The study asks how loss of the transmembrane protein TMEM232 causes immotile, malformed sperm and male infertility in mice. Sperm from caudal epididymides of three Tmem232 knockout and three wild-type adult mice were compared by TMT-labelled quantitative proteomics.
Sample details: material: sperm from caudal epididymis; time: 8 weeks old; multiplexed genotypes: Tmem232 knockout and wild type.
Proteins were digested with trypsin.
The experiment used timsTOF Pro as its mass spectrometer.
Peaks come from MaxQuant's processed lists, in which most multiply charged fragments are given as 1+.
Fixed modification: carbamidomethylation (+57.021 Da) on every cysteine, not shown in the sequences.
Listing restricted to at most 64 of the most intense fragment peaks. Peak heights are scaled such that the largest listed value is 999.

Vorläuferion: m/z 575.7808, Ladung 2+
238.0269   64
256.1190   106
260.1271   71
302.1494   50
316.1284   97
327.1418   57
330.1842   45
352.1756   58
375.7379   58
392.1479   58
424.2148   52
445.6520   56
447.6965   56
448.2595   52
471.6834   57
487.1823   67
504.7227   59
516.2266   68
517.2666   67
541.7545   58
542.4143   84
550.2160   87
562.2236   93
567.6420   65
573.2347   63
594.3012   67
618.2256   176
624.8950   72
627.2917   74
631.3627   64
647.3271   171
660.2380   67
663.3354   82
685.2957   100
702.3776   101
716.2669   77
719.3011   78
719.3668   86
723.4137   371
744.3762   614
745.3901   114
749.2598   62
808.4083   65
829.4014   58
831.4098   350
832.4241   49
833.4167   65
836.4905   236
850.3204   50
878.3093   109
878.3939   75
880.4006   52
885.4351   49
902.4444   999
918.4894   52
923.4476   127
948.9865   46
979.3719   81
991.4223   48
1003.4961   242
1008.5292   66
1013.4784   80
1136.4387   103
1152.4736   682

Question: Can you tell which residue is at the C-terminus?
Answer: K = lysine.

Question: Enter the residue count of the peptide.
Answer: It contains 10 residues.

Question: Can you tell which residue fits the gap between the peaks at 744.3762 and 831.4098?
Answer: The observed gap, 87.0336, agrees with the residue mass of serine (S), 87.0320.

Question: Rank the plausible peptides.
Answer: FTASPLEEEK - 99%

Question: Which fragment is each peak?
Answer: y8 at 902.4444; y6 at 744.3762; y7 at 831.4098; y9 at 1003.4961; y5 at 647.3271; y4-H2O at 516.2266; b3-H2O at 302.1494

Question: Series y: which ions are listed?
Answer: y5, y6, y7, y8 and y9.